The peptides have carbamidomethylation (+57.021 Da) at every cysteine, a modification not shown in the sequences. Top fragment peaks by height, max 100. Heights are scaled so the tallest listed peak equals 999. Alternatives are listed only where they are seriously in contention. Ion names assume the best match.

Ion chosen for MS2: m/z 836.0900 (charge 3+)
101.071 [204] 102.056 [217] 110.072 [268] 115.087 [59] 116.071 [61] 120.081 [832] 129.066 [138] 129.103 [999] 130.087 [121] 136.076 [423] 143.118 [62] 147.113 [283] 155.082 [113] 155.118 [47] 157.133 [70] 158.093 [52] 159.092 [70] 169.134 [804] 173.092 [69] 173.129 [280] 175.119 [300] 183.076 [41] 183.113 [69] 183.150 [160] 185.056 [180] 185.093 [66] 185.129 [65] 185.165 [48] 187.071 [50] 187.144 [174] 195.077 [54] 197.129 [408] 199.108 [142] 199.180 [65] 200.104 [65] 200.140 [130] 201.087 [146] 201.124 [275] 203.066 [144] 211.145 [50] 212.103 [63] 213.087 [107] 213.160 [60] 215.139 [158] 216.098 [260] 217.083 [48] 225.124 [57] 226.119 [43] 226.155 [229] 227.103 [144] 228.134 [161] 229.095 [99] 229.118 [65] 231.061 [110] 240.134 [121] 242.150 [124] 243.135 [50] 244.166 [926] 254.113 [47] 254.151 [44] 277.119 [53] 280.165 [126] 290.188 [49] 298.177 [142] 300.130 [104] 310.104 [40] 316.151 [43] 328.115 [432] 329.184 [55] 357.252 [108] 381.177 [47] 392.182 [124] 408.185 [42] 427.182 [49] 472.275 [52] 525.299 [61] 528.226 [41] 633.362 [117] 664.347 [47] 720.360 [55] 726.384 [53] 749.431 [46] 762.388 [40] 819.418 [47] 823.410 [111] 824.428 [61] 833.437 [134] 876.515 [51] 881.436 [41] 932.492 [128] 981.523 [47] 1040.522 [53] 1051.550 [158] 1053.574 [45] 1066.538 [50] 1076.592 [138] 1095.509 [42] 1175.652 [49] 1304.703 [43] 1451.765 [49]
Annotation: 147.113 [y1 +K], 244.166 [y2 +P], 357.252 [y3 +I], 472.275 [y4 +D], 876.515 [y7 +KYL], 1076.592 [y9 +AE], 1175.652 [y10 +V], 1304.703 [y11 +E], 1451.765 [y12 +F], 726.384 [y12^2], 932.492 [y16^2], 231.061 [b2 +DD], 328.115 [b3 +P], 427.182 [b4 +V], 528.226 [b5 +T], 129.103 [y1-18], 130.087 [y1-17], 226.155 [y2-18], 310.104 [b3-18], 203.066 [a2], 280.165 [internal-PVT-18], 298.177 [internal-PVT], 300.130 [internal-NNA], 392.182 [internal-YLD], 525.299 [internal-PVTNL], 102.056 [immonium E], 120.081 [immonium F], 136.076 [immonium Y]
Best match: DDPVTNLNNAFEVAEKYLDIPK as its M+1 isotope
Match probability: 85%
PTMs: none | Explained intensity: 44% | Bonds covered: 14 of 21 | From protein: Alpha-actinin-4 (ACTN4, O43707) | Residues: 218-239 | Taxon: Homo sapiens

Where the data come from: Taxon: Homo sapiens. Cytoplasmic protein fraction of PBMCs, tryptic digestion, shotgun LC-MS/MS on a Q Exactive. Conditions of this sample: material: peripheral blood mononuclear cells; treatment: inflammatory stimulation; extract: cytoplasmic protein fraction; method: Q Exactive, shotgun LC-MS/MS. Digestion enzyme: trypsin. Ion dissociation was performed by HCD.